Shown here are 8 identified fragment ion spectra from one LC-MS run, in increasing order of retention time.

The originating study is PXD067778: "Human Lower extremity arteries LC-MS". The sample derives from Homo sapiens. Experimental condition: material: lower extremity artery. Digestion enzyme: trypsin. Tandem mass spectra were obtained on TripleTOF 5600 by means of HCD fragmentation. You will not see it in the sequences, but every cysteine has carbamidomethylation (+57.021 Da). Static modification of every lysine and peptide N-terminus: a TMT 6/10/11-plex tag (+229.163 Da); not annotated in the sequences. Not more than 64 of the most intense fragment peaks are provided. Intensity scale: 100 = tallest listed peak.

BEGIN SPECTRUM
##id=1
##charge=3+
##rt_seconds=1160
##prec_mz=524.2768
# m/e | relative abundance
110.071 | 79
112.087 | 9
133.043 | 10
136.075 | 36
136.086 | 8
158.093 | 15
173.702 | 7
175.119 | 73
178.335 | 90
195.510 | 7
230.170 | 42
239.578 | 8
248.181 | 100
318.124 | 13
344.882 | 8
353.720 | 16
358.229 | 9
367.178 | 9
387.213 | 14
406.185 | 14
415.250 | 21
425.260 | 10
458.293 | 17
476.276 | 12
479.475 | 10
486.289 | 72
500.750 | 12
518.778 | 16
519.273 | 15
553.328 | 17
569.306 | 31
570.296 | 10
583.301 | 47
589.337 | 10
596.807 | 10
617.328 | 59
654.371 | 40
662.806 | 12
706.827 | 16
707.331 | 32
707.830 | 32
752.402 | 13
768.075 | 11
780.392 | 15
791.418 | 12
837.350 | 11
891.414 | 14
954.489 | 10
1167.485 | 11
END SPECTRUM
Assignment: QGAMYHTQHLR - 99%
Bond coverage: 8 of 10
Fragment matches: y1 = 175.119, y3 = 425.260, y5 = 654.371, y7 = 954.489, b1 = 358.229, b2 = 415.250, b3 = 486.289, b4 = 617.328, b5 = 780.392, y1-NH3 = 158.093, y6-H2O(2+) = 387.213, b7-H2O(2+) = 500.750, a3 = 458.293, a4 = 589.337, immonium H = 110.071, immonium R-NH3 = 112.087, immonium Y = 136.075, tag ion = 230.170

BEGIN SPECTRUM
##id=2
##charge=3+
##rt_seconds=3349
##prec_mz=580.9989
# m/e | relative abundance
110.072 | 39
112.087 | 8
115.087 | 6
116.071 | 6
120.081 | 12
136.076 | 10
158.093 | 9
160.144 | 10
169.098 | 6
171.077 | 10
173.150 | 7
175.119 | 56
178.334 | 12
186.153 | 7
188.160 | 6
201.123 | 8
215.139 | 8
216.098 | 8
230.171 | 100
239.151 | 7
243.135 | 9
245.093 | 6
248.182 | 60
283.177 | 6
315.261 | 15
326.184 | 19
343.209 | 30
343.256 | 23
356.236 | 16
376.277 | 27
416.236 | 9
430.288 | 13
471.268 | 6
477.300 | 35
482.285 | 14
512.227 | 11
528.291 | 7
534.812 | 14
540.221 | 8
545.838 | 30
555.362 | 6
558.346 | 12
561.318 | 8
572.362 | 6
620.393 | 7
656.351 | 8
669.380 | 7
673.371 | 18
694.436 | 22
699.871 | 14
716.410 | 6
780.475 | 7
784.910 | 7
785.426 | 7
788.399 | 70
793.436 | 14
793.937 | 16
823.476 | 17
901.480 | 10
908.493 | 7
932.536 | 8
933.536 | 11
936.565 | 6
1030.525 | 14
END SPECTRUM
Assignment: LSQDDLEIVRPAR - 99%
Bond coverage: 9 of 12
Fragment matches: y1 = 175.119, y3 = 343.209, y6(2+) = 356.236, y8(2+) = 477.300, y9(2+) = 534.812, y11(2+) = 656.351, y12(2+) = 699.871, b1 = 343.256, b2 = 430.288, b3 = 558.346, b4 = 673.371, b5 = 788.399, b6 = 901.480, b7 = 1030.525, y1-NH3 = 158.093, y3-NH3 = 326.184, y4-NH3 = 482.285, y6-NH3 = 694.436, y7-NH3 = 823.476, y8-NH3 = 936.565, a1 = 315.261, int PA = 169.098, int LE-CO = 215.139, int SQ = 216.098, int LE = 243.135, immonium R-NH3 = 112.087, tag ion = 230.171

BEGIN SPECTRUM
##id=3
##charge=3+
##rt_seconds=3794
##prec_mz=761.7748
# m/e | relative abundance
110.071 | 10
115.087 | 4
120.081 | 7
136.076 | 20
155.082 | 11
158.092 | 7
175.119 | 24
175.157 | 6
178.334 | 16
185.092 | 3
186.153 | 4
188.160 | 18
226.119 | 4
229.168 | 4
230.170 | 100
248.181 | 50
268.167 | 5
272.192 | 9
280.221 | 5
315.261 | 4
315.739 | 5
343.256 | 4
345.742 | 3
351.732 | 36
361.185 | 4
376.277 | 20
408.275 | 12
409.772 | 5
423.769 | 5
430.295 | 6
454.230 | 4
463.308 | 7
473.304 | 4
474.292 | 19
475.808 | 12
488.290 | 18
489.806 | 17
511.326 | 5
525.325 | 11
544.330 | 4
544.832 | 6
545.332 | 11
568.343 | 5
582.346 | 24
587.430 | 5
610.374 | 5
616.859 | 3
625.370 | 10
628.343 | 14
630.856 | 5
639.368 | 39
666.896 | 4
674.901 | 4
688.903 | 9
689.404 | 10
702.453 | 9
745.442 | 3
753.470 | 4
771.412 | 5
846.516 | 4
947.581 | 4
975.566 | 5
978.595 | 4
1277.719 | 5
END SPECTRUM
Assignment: KMQELLQTQDFSK - 90%
Bond coverage: 7 of 12
Fragment matches: y1 = 376.277, y2 = 463.308, y3 = 610.374, b1 = 587.430, b3(2+) = 423.769, b4 = 975.566, b4(2+) = 488.290, b5(2+) = 544.832, a4 = 947.581, immonium F = 120.081, tag ion = 230.170

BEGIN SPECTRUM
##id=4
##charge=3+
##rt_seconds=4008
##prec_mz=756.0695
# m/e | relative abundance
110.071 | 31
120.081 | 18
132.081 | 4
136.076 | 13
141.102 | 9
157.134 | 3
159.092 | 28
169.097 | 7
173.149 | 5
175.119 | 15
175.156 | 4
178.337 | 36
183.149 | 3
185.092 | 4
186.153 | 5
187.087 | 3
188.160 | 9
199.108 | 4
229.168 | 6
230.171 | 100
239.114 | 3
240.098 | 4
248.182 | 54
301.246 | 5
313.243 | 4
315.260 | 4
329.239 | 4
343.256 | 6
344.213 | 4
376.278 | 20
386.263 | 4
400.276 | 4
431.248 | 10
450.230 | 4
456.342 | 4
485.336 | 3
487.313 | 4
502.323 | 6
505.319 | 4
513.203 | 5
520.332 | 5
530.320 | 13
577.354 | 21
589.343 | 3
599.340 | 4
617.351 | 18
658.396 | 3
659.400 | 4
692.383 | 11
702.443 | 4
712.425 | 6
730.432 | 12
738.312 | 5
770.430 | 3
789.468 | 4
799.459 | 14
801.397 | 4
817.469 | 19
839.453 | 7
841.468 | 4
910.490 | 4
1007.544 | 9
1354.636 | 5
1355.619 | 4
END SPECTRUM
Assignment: NSVSLSWQQPAFDGGSK - 99%
Bond coverage: 13 of 16
Fragment matches: y1 = 376.278, y3 = 520.332, y4 = 577.354, y5 = 692.383, y6 = 839.453, y7 = 910.490, y8 = 1007.544, b1 = 344.213, b2 = 431.248, b3 = 530.320, b4 = 617.351, b5 = 730.432, b6 = 817.469, b4-H2O = 599.340, b5-H2O = 712.425, b6-H2O = 799.459, a3 = 502.323, a5 = 702.443, a6 = 789.468, immonium F = 120.081, immonium W = 159.092, tag ion = 230.171

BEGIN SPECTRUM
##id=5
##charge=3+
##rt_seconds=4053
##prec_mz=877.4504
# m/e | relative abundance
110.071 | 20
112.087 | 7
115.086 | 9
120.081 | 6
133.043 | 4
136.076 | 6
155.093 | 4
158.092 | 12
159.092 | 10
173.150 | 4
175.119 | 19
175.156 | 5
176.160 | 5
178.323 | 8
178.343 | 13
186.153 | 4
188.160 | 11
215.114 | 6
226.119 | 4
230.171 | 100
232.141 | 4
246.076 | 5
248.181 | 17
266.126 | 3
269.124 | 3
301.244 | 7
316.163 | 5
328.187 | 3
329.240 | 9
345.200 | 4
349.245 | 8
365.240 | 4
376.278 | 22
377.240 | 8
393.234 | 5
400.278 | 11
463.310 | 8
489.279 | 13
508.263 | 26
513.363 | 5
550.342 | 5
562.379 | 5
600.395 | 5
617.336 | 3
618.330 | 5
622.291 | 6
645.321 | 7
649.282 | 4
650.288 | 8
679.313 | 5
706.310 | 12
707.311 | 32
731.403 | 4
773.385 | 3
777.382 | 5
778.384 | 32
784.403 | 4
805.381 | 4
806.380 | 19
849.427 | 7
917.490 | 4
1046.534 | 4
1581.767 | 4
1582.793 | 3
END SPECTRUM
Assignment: YDHQREQELREWIEGVTGR - 99%
Bond coverage: 11 of 18
Fragment matches: y1 = 175.119, y2 = 232.141, y5 = 489.279, y6 = 618.330, y7 = 731.403, y8 = 917.490, y9 = 1046.534, b1 = 393.234, b2 = 508.263, b3 = 645.321, b4 = 773.385, y1-NH3 = 158.092, y2-NH3 = 215.114, y3-NH3 = 316.163, b10-NH3(2+) = 784.403, a1 = 365.240, a3 = 617.336, immonium H = 110.071, immonium R-NH3 = 112.087, immonium Y = 136.076, immonium W = 159.092, tag ion = 230.171

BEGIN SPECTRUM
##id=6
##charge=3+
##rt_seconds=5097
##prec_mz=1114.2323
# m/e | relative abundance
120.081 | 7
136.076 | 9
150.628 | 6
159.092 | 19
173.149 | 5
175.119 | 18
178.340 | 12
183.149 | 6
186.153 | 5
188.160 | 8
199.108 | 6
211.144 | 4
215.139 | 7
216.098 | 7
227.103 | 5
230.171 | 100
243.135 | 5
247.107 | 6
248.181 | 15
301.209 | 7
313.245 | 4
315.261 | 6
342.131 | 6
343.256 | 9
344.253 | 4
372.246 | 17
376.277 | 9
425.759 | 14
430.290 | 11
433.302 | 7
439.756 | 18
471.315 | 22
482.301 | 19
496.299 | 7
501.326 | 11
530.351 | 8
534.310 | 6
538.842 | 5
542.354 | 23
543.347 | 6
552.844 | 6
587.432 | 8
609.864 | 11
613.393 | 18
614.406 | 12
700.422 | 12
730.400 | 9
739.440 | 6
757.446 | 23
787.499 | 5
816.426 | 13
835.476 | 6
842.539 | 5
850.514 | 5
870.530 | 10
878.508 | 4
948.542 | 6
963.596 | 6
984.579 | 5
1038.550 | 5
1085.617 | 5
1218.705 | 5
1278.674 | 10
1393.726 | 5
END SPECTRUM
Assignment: KMCLLNWSDPEDDGGSEITGFIIER - 90%
Bond coverage: 10 of 24
Fragment matches: y1 = 175.119, y7 = 835.476, y8 = 948.542, y12 = 1278.674, y13 = 1393.726, b1 = 587.432, b3 = 878.508, b3(2+) = 439.756, b4(2+) = 496.299, b5(2+) = 552.844, b6 = 1218.705, b6(2+) = 609.864, a3 = 850.514, immonium F = 120.081, immonium W = 159.092, tag ion = 230.171

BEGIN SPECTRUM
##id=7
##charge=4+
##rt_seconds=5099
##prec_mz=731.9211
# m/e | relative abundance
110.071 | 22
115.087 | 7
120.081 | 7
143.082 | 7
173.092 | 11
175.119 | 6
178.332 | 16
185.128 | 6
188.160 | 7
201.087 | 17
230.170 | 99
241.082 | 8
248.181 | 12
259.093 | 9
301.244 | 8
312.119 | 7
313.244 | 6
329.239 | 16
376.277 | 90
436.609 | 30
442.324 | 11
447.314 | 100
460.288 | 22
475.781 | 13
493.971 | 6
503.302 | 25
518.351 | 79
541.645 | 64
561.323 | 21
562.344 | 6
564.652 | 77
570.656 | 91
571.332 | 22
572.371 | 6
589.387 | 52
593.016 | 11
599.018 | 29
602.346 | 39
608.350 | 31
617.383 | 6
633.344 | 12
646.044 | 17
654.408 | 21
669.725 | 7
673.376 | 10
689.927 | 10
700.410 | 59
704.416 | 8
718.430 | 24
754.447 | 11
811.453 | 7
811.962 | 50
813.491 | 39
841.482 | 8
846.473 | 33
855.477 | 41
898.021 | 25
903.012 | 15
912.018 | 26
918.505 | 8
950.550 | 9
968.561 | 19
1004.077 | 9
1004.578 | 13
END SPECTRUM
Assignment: VLEELHKAEDSLLAAEEAAAK - 99%
Bond coverage: 18 of 20
Fragment matches: y1 = 376.277, y2 = 447.314, y3 = 518.351, y4 = 589.387, y5 = 718.430, y7 = 918.505, b1 = 329.239, b2 = 442.324, b4 = 700.410, b5 = 813.491, b6 = 950.550, b6(2+) = 475.781, b7(2+) = 654.408, b7(3+) = 436.609, b8(2+) = 689.927, b8(3+) = 460.288, b9(2+) = 754.447, b9(3+) = 503.302, b10(2+) = 811.962, b10(3+) = 541.645, b11(2+) = 855.477, b11(3+) = 570.656, b12(2+) = 912.018, b13(2+) = 968.561, b13(3+) = 646.044, b14(2+) = 1004.077, b14(3+) = 669.725, b11-H2O(2+) = 846.473, b12-H2O(2+) = 903.012, a1 = 301.244, int AA-CO = 115.087, int AA = 143.082, int AE-CO = 173.092, int LA = 185.128, int AE = 201.087, int EE-H2O = 241.082, int EE = 259.093, int KAED = 673.376, immonium H = 110.071, tag ion = 230.170, b14(2+)+i = 1004.578

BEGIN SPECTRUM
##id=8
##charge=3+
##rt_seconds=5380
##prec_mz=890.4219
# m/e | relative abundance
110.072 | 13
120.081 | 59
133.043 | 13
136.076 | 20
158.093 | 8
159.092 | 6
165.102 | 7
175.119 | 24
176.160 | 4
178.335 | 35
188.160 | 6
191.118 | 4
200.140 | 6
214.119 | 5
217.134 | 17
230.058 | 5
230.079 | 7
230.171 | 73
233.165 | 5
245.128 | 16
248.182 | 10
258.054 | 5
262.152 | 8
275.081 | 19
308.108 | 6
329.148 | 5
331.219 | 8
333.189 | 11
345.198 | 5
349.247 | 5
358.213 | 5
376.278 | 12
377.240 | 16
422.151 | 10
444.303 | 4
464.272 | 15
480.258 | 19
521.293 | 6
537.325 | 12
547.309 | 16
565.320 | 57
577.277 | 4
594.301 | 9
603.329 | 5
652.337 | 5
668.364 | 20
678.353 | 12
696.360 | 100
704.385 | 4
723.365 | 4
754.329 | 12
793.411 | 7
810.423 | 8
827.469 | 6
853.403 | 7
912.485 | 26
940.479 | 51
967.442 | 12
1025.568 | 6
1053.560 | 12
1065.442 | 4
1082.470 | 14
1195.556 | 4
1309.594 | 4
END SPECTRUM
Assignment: FSTMPFLFCNINNVCNFASR with an M+1 precursor - 90%
Bond coverage: 15 of 19
Fragment matches: y1 = 175.119, y2 = 262.152, y3 = 333.189, y4 = 480.258, y5 = 594.301, y6 = 754.329, y7 = 853.403, y8 = 967.442, b1 = 377.240, b2 = 464.272, b3 = 565.320, b4 = 696.360, b5 = 793.411, b6 = 940.479, b7 = 1053.560, y1-NH3 = 158.093, y2-NH3 = 245.128, y5-NH3 = 577.277, b3-H2O = 547.309, b4-H2O = 678.353, a1 = 349.247, a3 = 537.325, a4 = 668.364, a6 = 912.485, a7 = 1025.568, int NV = 214.119, int CN = 275.081, int FC = 308.108, int PFL = 358.213, int FCN = 422.151, immonium F = 120.081, immonium C(cam) = 133.043, tag ion = 230.171